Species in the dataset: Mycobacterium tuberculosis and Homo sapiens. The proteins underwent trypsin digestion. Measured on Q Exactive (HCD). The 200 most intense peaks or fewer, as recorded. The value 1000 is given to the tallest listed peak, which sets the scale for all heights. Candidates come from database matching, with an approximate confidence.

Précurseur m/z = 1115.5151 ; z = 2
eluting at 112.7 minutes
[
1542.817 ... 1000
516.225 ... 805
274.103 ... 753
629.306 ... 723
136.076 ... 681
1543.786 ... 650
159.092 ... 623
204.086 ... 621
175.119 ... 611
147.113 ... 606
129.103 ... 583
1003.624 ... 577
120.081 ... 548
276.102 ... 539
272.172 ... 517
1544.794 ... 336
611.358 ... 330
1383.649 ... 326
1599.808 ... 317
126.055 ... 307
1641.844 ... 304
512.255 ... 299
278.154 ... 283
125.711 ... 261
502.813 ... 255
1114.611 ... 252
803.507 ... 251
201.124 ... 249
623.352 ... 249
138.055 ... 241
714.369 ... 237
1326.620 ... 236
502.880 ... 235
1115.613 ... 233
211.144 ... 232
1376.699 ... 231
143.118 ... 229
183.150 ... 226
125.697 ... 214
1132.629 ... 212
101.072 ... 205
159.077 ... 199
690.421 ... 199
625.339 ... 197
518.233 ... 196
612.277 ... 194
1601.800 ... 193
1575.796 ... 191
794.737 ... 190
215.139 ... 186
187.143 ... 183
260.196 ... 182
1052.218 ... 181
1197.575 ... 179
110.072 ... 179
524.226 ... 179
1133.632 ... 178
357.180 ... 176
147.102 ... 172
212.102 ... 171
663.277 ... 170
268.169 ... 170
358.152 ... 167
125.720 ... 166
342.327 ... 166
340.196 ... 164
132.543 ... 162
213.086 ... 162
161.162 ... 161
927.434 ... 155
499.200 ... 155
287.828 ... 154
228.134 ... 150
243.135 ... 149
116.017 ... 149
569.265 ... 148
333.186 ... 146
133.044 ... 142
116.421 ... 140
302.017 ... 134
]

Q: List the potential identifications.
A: (+57.02)-TDLEM(+15.99)QIESLNEELAYMK (confidence 0.85)

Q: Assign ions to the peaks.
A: b4 at 516.23, b2 at 274.10, imm Y at 136.08, y1 at 147.11, y1-H2O at 129.10, y4 at 512.26, y2 at 278.15, y11 at 1326.62, imm Q at 101.07, b1 at 159.08, y5 at 625.34, y10 at 1197.58, b5 at 663.28

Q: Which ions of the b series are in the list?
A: b1, b2, b4 and b5.

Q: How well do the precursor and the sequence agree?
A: The deviation from the calculated m/z of 1115.5163 is -1.1 ppm.